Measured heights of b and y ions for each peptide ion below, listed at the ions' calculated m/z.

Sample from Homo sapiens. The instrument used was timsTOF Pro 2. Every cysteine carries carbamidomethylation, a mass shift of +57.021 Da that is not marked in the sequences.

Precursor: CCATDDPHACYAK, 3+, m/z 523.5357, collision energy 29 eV
<pre>
321.069 ... 592 "b2"
375.174 ... 678 "y6(2+)"
381.213 ... 278 "y3"
392.106 ... 492 "b3"
423.700 ... 564 "y7(2+)"
493.153 ... 642 "b4"
538.727 ... 978 "y9(2+)"
541.244 ... 699 "y4"
594.697 ... 820 "b10(2+)"
608.180 ... 400 "b5"
612.281 ... 999 "y5"
624.769 ... 628 "y11(2+)"
704.785 ... 849 "y12(2+)"
723.207 ... 314 "b6"
749.340 ... 500 "y6"
820.260 ... 285 "b7"
846.393 ... 742 "y7"
961.420 ... 378 "y8"
1076.447 ... 64 "y9"
1177.494 ... 428 "y10"
</pre>

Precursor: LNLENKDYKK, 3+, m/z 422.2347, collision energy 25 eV
<pre>
398.222 ... 906 "y6(2+)"
438.271 ... 762 "y3"
553.298 ... 474 "y4"
576.306 ... 999 "y9(2+)"
681.393 ... 505 "y5"
795.436 ... 752 "y6"
924.479 ... 700 "y7"
1037.563 ... 350 "y8"
</pre>

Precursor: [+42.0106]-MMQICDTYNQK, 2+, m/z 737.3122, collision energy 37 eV
<pre>
275.171 ... 321 "y2"
305.099 ... 417 "b2"
389.214 ... 407 "y3"
433.157 ... 422 "b3"
546.241 ... 236 "b4"
552.278 ... 622 "y4"
653.325 ... 833 "y5"
706.272 ... 236 "b5"
768.352 ... 738 "y6"
922.347 ... 281 "b7"
928.383 ... 999 "y7"
1041.467 ... 442 "y8"
1169.526 ... 422 "y9"
1300.566 ... 115 "y10"
</pre>

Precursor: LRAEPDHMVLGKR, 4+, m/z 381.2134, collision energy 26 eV
<pre>
270.192 ... 223 "b2"
303.214 ... 279 "y2"
410.209 ... 373 "b7(2+)"
470.272 ... 210 "b4"
567.325 ... 193 "b5"
572.388 ... 321 "y5"
682.352 ... 999 "b6"
703.428 ... 240 "y6"
819.411 ... 201 "b7"
</pre>

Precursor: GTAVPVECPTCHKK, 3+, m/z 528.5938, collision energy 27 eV
<pre>
275.208 ... 55 "y2"
412.267 ... 512 "y3"
572.297 ... 323 "y4"
579.773 ... 366 "y9(2+)"
628.300 ... 999 "y10(2+)"
673.345 ... 372 "y5"
677.834 ... 518 "y11(2+)"
770.398 ... 152 "y6"
930.428 ... 500 "y7"
1059.471 ... 225 "y8"
1158.539 ... 140 "y9"
1255.592 ... 116 "y10"
</pre>

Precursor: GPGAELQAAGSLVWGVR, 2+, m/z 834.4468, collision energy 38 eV
<pre>
283.140 ... 459 "b4"
331.209 ... 385 "y3"
412.183 ... 770 "b5"
517.288 ... 641 "y4"
525.267 ... 999 "b6"
616.357 ... 209 "y5"
653.325 ... 823 "b7"
724.362 ... 196 "b8"
729.441 ... 560 "y6"
795.400 ... 803 "b9"
816.473 ... 344 "y7"
852.421 ... 317 "b10"
873.494 ... 526 "y8"
944.531 ... 655 "y9"
1015.568 ... 857 "y10"
1052.537 ... 196 "b12"
1143.627 ... 594 "y11"
1256.711 ... 216 "y12"
1385.754 ... 189 "y13"
</pre>

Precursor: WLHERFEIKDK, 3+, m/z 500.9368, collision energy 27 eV
<pre>
390.235 ... 999 "y3"
503.319 ... 743 "y4"
532.790 ... 558 "y8(2+)"
601.320 ... 488 "y9(2+)"
632.361 ... 519 "y5"
657.862 ... 619 "y10(2+)"
677.849 ... 891 "b10(2+)"
779.430 ... 395 "y6"
935.531 ... 619 "y7"
1064.573 ... 395 "y8"
1111.568 ... 256 "b8"
</pre>

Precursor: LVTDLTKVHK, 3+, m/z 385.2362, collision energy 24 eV
<pre>
284.172 ... 481 "y2"
383.240 ... 451 "y3"
420.751 ... 999 "y7(2+)"
471.274 ... 406 "y8(2+)"
511.335 ... 338 "y4"
520.809 ... 623 "y9(2+)"
612.383 ... 826 "y5"
725.467 ... 631 "y6"
840.494 ... 376 "y7"
941.541 ... 368 "y8"
</pre>

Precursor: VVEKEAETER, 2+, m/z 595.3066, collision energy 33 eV
<pre>
534.252 ... 999 "y4"
605.289 ... 929 "y5"
734.332 ... 666 "y6"
862.427 ... 350 "y7"
991.469 ... 158 "y8"
</pre>

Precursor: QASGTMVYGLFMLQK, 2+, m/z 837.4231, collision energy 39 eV
<pre>
200.103 ... 503 "b2"
287.135 ... 839 "b3"
388.255 ... 799 "y3"
445.204 ... 448 "b5"
519.296 ... 775 "y4"
576.245 ... 471 "b6"
666.364 ... 599 "y5"
675.313 ... 184 "b7"
779.448 ... 583 "y6"
836.470 ... 959 "y7"
838.376 ... 80 "b8"
895.398 ... 184 "b9"
999.533 ... 999 "y8"
1008.482 ... 264 "b10"
1098.602 ... 959 "y9"
1229.642 ... 72 "y10"
1330.690 ... 232 "y11"
1474.743 ... 72 "y13"
</pre>

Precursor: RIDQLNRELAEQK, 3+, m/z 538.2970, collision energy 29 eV
<pre>
275.171 ... 196 "y2"
385.219 ... 414 "b3"
448.757 ... 500 "b7(2+)"
475.251 ... 200 "y4"
513.278 ... 549 "b4"
569.820 ... 335 "b9(2+)"
605.339 ... 999 "b10(2+)"
626.362 ... 375 "b5"
669.860 ... 614 "b11(2+)"
672.349 ... 332 "y11(2+)"
728.891 ... 146 "y12(2+)"
733.889 ... 139 "b12(2+)"
740.405 ... 171 "b6"
1138.633 ... 239 "b9"
</pre>

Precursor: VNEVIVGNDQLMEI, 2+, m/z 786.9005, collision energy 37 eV
<pre>
214.119 ... 350 "b2"
261.145 ... 179 "y2"
343.161 ... 792 "b3"
392.185 ... 210 "y3"
442.230 ... 756 "b4"
505.269 ... 33 "y4"
555.314 ... 999 "b5"
633.328 ... 128 "y5"
654.382 ... 388 "b6"
711.404 ... 118 "b7"
748.355 ... 72 "y6"
825.446 ... 156 "b8"
862.398 ... 169 "y7"
919.419 ... 181 "y8"
940.473 ... 279 "b9"
1018.487 ... 210 "y9"
1068.532 ... 194 "b10"
1131.571 ... 169 "y10"
1181.616 ... 176 "b11"
1312.657 ... 102 "b12"
1441.699 ... 66 "b13"
</pre>

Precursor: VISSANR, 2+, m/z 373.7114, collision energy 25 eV
<pre>
289.162 ... 51 "y2"
300.192 ... 154 "b3"
360.199 ... 168 "y3"
447.231 ... 397 "y4"
534.263 ... 999 "y5"
647.347 ... 625 "y6"
</pre>